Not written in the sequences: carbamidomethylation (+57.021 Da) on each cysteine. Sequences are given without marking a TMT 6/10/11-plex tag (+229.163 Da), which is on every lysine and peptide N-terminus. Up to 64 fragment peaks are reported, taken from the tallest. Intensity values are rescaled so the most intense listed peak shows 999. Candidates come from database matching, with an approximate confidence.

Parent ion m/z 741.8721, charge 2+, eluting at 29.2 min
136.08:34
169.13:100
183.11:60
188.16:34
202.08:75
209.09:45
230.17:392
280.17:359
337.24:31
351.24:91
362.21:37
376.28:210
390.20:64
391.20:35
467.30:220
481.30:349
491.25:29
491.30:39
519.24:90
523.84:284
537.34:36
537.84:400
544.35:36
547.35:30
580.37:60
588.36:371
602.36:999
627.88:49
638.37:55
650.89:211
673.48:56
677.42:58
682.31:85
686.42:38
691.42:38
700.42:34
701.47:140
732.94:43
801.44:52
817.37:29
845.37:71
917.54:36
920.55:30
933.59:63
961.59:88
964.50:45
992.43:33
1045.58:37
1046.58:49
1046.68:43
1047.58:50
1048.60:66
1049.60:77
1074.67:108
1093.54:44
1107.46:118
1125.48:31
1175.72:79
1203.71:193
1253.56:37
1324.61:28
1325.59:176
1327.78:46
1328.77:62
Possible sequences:
1. CEYYFDK: probable
Modified residues: only the fixed ones; Molecular formula: C63[13C]8H101N11[15N]2O19S; Error: +2.0 ppm; Matched intensity: 20%; Backbone bonds with an ion: 6 of 6; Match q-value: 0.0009
Peak labels:
ion	m/z
whole tag	230.17
y_1	376.28
b_6	1107.46
b_2	519.24
b_3	682.31
b_4	845.37
b_1	390.20
y_3	638.37
y_4	801.44
y_5	964.50
y_6	1093.54
y_2	491.30
a_1	362.21
immonium Y	136.08
b_5	992.43
a_4	817.37
a_2	491.25

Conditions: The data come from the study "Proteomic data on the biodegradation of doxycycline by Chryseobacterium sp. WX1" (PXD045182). Biological source: Chryseobacterium sp. P567. Experimental condition: strain: WX1; material: cells; time: 24 h; medium: doxycycline degradation medium. Enzyme used for proteolysis: trypsin. Instrument = Orbitrap Exploris 480; fragmentation = HCD.